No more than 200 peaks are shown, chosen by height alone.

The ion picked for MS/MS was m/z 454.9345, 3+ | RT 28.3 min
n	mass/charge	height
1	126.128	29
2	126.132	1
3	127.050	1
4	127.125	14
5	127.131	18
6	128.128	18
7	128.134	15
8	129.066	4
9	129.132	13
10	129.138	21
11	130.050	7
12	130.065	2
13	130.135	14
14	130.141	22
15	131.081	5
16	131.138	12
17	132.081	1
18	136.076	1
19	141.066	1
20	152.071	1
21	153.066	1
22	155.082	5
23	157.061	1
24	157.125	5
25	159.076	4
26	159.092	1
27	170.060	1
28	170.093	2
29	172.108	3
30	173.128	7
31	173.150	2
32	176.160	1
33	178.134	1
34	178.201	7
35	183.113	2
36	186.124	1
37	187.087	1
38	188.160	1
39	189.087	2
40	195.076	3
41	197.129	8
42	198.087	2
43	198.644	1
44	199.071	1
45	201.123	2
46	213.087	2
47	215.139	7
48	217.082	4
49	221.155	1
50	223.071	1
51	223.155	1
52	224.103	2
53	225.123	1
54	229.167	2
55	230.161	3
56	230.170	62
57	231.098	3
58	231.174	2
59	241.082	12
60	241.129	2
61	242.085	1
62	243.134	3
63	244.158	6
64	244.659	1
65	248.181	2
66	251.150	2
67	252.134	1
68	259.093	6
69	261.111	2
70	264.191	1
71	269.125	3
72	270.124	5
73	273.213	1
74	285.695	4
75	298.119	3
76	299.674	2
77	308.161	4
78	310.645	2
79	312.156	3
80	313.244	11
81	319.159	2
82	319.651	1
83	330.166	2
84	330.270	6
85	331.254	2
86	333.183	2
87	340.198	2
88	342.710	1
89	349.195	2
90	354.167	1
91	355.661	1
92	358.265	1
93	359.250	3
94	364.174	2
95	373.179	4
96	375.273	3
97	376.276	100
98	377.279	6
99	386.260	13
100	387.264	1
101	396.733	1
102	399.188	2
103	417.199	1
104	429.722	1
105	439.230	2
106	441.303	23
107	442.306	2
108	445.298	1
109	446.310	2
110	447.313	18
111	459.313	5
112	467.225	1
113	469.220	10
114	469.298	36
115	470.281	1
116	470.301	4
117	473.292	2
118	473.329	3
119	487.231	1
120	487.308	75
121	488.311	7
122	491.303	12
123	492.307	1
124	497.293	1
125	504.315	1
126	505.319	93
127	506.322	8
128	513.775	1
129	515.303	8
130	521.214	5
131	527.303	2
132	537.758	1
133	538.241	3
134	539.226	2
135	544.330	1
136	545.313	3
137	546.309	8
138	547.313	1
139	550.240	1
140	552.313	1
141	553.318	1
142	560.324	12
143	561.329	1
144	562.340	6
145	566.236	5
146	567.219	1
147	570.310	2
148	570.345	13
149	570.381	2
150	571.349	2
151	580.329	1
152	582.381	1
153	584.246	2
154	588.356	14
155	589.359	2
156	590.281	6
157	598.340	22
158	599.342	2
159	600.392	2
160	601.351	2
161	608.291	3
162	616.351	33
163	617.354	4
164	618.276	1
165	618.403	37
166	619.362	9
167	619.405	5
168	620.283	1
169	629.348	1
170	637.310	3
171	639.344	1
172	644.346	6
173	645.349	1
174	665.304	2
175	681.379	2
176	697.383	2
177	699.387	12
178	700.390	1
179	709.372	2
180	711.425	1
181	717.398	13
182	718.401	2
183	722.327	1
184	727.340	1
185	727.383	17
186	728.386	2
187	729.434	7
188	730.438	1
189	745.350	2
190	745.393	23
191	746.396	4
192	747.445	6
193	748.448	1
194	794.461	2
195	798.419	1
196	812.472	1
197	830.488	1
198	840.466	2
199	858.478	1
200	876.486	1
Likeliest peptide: EK(+229.16)EELEK(+229.16)
Assignment confidence: 95%
Alternative assignments: nothing close
Modifications: a TMT 6/10/11-plex tag on K2 and a TMT 6/10/11-plex tag on K7
Elemental formula: C54[13C]8H105N11[15N]2O20
Precursor mass error: +0.6 ppm
Matched intensity: 65%
Bonds covered: 5 of 6
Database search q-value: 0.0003
Order not fixed by the main ion series: E1-K2
What each peak is:
| m/z | ion |
|---|---|
| 126.128 | reporter ion |
| 126.132 | reporter ion |
| 127.125 | reporter ion |
| 127.131 | reporter ion |
| 128.128 | reporter ion |
| 128.134 | reporter ion |
| 129.132 | reporter ion |
| 129.138 | reporter ion |
| 130.135 | reporter ion |
| 130.141 | reporter ion |
| 131.138 | reporter ion |
| 215.139 | int EL-28 |
| 225.123 | int EL-18 |
| 230.170 | cleaved tag |
| 231.098 | int EE-28 |
| 231.174 | cleaved tag isotope |
| 241.082 | int EE-18 |
| 242.085 | int EE-18 isotope |
| 243.134 | int EL |
| 244.158 | b2^2+ |
| 244.659 | b2^2+ isotope |
| 259.093 | int EE |
| 299.674 | b3-18^2+ |
| 358.265 | y1-18 |
| 359.250 | y1-17 |
| 376.276 | y1 |
| 377.279 | y1 isotope |
| 459.313 | a2 |
| 469.298 | b2-18 |
| 470.281 | b2-17 |
| 470.301 | b2-18 isotope |
| 487.308 | b2 |
| 488.311 | b2 isotope |
| 505.319 | y2 |
| 506.322 | y2 isotope |
| 588.356 | a3 |
| 589.359 | a3 isotope |
| 598.340 | b3-18 |
| 599.342 | b3-18 isotope |
| 600.392 | y3-18 |
| 616.351 | b3 |
| 617.354 | b3 isotope |
| 618.403 | y3 |
| 619.405 | y3 isotope |
| 717.398 | a4 |
| 718.401 | a4 isotope |
| 727.383 | b4-18 |
| 728.386 | b4-18 isotope |
| 729.434 | y4-18 |
| 730.438 | y4-18 isotope |
| 745.393 | b4 |
| 746.396 | b4 isotope |
| 747.445 | y4 |
| 748.448 | y4 isotope |
| 830.488 | a5 |
| 840.466 | b5-18 |
| 858.478 | b5 |
| 876.486 | y5 |

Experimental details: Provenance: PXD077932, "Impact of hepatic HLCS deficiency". The material is from Mus musculus. The sample: run type: fraction series; material: liver; genotype: Hlcs floxed; time: 24 h fasted; tmt mix: eGFP-injected control and iCre-injected Hlcs liver knockout; fraction: 10. The digesting enzyme was trypsin. Fragment spectra were generated by HCD and measured on Orbitrap Fusion Lumos.